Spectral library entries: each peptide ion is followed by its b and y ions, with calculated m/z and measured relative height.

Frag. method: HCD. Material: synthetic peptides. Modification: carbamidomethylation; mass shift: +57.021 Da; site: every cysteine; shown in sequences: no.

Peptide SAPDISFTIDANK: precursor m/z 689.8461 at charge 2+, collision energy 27
147.113 1 y1
159.076 4 b2
261.156 2 y2
332.193 4 y3
371.156 2 b4
447.220 5 y4
484.240 2 b5
560.304 3 y5
610.812 100 y11++
646.330 2 y12++
661.352 9 y6
808.420 9 y7
895.452 22 y8
1008.536 8 y9
1123.563 5 y10
1220.616 5 y11

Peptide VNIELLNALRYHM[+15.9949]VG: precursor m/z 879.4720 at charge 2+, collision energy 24
214.119 19 b2
322.143 15 y3
327.203 10 b3
456.245 13 b4
459.202 19 y4
569.329 11 b5
622.265 13 y5
651.853 4 y11++
682.413 7 b6
716.374 9 y12++
718.904 26 b12++
772.916 15 y13++
778.366 15 y6
792.422 100 b13++
829.938 5 y14++
841.956 74 b14++
867.493 8 b8
891.451 15 y7
962.488 13 y8
1076.531 27 y9
1136.679 14 b10
1189.615 14 y10
1299.742 17 b11
1302.699 14 y11
1431.741 6 y12
1436.801 11 b12

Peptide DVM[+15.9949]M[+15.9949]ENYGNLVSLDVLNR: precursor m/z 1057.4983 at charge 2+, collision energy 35
175.119 26 y1
215.103 13 b2
289.162 24 y2
362.138 45 b3
402.246 38 y3
501.314 60 y4
509.173 12 b4
616.341 44 y5
638.216 11 b5
729.425 18 y6
752.259 6 b6
816.457 100 y7
915.322 7 b7
915.526 39 y8
1028.610 18 y9
1142.653 9 y10
1199.674 43 y11
1362.738 14 y12
1476.781 8 y13
1605.823 2 y14

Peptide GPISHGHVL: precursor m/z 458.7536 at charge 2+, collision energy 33
132.102 6 y1
155.081 100 b2
231.170 18 y2
268.166 10 b3
325.174 9 y6++
343.672 39 b7++
355.198 5 b4
368.229 18 y3
393.206 16 b8++
425.251 27 y4
492.257 5 b5
549.278 12 b6
562.310 27 y5
649.342 60 y6
686.337 62 b7
762.426 24 y7
785.405 6 b8

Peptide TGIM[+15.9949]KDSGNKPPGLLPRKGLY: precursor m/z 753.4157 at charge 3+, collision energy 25
272.160 3 b3
419.196 6 b4
524.758 6 b10++
557.343 6 y10++
573.285 13 b11++
605.869 100 y11++
662.318 3 b6
733.436 6 y6
763.406 3 b15++
798.965 6 y15++
856.478 10 y16++
920.526 6 y17++
1048.509 16 b10
1113.678 16 y10
1210.731 10 y11

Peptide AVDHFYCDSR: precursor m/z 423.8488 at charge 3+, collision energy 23
171.113 11 b2
262.151 20 y2
269.108 4 y4++
350.640 2 y5++
377.178 15 y3
423.199 2 b4
424.174 6 y6++
492.703 12 y7++
537.209 20 y4
550.217 100 y8++
570.267 4 b5
599.751 33 y9++
700.272 11 y5
733.330 5 b6
847.340 15 y6

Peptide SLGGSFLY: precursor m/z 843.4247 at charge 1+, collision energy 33
182.081 30 y1
201.123 100 b2
258.145 16 b3
295.165 84 y2
315.166 88 b4
402.198 56 b5
549.267 80 b6
662.351 36 b7

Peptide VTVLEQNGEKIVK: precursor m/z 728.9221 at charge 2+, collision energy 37
147.113 41 y1
201.123 100 b2
246.181 33 y2
300.192 17 b3
359.265 16 y3
413.276 10 b4
487.360 33 y4
522.788 5 y9++
579.330 25 y10++
616.403 3 y5
628.864 5 y11++
673.424 27 y6
679.388 5 y12++
787.467 36 y7
915.526 36 y8
1044.568 83 y9
1157.652 67 y10
1211.663 10 b11
1256.721 24 y11
1357.769 3 y12

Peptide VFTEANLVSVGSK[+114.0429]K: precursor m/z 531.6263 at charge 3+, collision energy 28
147.113 3 y1
247.144 14 b2
316.690 3 y5++
348.192 2 b3
360.206 5 y6++
389.251 4 y2
409.740 2 y7++
476.283 8 y3
533.304 57 y4
548.271 3 b5
558.822 2 y10++
623.344 2 y11++
632.373 17 y5
662.314 17 b6
673.867 15 y12++
719.405 100 y6
747.402 8 y13++
775.398 22 b7
818.473 19 y7
874.467 1 b8
931.557 4 y8
961.499 2 b9
1045.600 5 y9
1116.637 3 y10